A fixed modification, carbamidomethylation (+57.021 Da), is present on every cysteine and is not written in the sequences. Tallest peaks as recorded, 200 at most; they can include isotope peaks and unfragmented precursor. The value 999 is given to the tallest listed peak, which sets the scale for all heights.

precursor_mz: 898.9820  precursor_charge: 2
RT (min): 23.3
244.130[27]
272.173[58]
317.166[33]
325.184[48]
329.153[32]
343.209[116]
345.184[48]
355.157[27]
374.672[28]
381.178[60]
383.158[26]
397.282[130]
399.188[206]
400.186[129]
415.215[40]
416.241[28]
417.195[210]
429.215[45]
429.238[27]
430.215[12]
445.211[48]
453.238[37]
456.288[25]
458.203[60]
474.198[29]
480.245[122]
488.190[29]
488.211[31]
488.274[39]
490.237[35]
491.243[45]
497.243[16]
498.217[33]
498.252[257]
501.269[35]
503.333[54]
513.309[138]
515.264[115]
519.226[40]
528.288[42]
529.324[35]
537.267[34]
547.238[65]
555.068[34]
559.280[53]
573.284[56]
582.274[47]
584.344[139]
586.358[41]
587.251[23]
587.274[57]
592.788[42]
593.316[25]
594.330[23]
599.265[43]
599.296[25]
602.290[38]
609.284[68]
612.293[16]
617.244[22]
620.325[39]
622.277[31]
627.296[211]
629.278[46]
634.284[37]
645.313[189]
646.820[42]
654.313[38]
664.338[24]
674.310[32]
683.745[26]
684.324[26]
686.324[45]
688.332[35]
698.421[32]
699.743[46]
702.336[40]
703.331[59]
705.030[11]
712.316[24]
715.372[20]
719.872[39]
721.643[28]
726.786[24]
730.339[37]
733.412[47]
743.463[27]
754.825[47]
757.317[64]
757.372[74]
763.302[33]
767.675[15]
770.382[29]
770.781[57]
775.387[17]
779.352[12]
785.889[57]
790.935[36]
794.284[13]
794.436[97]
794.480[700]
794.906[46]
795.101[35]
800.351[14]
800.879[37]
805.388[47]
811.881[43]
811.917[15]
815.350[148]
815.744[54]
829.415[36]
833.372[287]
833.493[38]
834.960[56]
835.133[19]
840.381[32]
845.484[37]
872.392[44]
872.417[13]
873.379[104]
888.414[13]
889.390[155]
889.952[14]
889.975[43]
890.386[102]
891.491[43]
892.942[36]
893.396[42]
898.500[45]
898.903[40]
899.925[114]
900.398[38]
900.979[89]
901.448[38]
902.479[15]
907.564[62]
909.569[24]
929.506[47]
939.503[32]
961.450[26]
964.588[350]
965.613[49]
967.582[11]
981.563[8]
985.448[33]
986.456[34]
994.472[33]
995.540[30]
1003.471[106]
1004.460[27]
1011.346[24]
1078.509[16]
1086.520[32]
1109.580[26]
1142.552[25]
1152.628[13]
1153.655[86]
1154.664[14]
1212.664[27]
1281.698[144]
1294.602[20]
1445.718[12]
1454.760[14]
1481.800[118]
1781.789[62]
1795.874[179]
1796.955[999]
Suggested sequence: ESVTVEGMGIPLAGLAPR (0.99)
Mods: none
Elemental formula: C78H133N21O25S
Precursor error: -0.4 ppm
Matched intensity: 45%
Bond coverage: 14 of 17
Protein match: Alpha/beta hydrolase (Amuc_0194, B2UM89)
Protein's organism: Akkermansia muciniphila
Measured neutral mass: 1795.949 Da
Order taken from the database: E1-S2, P11-L12, P17-R18
Fragment matches:
| m/z | ion |
|---|---|
| 272.173 | y2 |
| 343.209 | y3 |
| 456.288 | y4 |
| 513.309 | y5 |
| 584.344 | y6 |
| 794.480 | y8 |
| 907.564 | y9 |
| 964.588 | y10 |
| 1152.628 | y12 |
| 1281.698 | y13 |
| 1481.800 | y15 |
| 790.935 | y16^2 |
| 417.195 | b4 |
| 645.313 | b6 |
| 702.336 | b7 |
| 833.372 | b8 |
| 1003.471 | b10 |
| 1454.760 | b15 |
| 399.188 | b4-H2O |
| 498.252 | b5-H2O |
| 627.296 | b6-H2O |
| 684.324 | b7-H2O |
| 815.350 | b8-H2O |
| 872.392 | b9-H2O |
| 985.448 | b10-H2O |
| 889.975 | precursor-H2O^2 |
| 1796.955 | precursor |
| 986.456 | b10-H2O+i |

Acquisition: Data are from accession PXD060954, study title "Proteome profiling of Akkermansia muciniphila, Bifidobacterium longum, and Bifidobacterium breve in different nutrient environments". The sample was obtained from Akkermansia muciniphila ATCC BAA-835. Sample details: strain: ATCC BAA-835; treatment: monoculture; medium: BHI base medium; material: cell pellet; time: 24 h. Peptides were produced with trypsin as the protease. Run on timsTOF Pro.